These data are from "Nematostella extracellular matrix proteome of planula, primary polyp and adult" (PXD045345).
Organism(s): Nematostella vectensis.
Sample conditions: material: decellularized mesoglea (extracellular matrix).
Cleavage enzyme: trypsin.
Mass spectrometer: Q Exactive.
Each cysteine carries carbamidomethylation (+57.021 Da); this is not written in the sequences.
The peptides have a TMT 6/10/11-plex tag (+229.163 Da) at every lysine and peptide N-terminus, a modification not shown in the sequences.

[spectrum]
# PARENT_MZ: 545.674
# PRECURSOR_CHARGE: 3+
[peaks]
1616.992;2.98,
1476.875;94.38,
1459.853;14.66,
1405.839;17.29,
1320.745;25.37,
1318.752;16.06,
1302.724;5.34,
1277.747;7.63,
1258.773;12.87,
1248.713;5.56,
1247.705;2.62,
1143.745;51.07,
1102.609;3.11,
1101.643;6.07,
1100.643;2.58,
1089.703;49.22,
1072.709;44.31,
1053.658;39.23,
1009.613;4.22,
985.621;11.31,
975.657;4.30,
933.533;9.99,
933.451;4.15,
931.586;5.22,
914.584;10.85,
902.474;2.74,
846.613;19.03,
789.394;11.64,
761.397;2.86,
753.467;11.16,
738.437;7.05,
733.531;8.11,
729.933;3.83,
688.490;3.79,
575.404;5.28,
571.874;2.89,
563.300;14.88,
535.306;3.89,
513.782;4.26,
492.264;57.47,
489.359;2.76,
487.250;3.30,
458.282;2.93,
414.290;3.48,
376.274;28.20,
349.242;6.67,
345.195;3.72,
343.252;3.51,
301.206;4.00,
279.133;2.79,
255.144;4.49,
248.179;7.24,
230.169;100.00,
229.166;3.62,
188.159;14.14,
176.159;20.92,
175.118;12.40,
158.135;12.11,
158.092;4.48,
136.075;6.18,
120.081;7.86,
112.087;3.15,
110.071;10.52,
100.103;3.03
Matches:
#1 FDAPEIKK	0.99
Formula: C68[13C]12H130N13[15N]3O19; Calculated mass: 1634.0012 Da; Share of listed intensity explained: 43%; Backbone bonds with an ion: 7 of 7; Organism: Nematostella vectensis; Stretches of unproven order: none
Ion assignments: 376.274 [y1], 733.531 [y2], 846.613 [y3], 975.657 [y4], 1072.709 [y5], 1143.745 [y6], 1258.773 [y7], 492.264 [b2], 563.300 [b3], 789.394 [b5], 902.474 [b6], 349.242 [a1], 535.306 [a3], 761.397 [a5], 120.081 [Imm-F], 230.169 [intact tag]